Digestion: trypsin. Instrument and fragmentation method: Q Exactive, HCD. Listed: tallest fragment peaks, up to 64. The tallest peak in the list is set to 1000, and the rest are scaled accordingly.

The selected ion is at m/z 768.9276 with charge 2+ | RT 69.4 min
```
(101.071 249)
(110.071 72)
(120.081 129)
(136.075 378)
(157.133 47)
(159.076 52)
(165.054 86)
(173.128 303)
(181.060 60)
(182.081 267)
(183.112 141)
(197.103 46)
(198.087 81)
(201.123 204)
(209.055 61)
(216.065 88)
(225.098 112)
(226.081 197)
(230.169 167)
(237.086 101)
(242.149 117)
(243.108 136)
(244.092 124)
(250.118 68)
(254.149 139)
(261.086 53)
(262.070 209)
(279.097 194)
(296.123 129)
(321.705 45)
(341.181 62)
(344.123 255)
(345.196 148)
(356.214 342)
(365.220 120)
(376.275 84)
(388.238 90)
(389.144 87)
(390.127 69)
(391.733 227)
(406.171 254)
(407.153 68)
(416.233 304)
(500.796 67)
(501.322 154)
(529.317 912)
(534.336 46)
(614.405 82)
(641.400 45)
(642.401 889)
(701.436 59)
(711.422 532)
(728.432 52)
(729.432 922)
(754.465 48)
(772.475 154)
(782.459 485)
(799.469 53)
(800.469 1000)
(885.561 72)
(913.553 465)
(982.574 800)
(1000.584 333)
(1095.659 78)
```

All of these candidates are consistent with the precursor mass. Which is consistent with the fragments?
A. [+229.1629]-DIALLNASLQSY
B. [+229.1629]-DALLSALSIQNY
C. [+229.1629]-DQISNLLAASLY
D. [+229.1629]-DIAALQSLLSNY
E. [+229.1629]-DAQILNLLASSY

B, which is [+229.1629]-DALLSALSIQNY. Matched b and y ions by option: 4 for A, 10 for B, 2 for C, 4 for D and 3 for E.

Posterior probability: 99%
Identified fragments:
101.071,Q immonium
136.075,Y immonium
159.076,int. SA
173.128,int. LS-CO
182.081,y1
183.112,int. LS-H2O
201.123,int. LS
230.169,cleaved tag
242.149,int. IQ
243.108,int. QN
279.097,y2-NH3
296.123,y2
345.196,b1
388.238,a2
406.171,y3-H2O
407.153,y3-NH3
416.233,b2
501.322,a3
529.317,b3
614.405,a4
642.401,b4
701.436,a5
711.422,b5-H2O
729.432,b5
772.475,a6
782.459,b6-H2O
800.469,b6
885.561,a7
913.553,b7
982.574,b8-H2O
1000.584,b8
1095.659,b9-H2O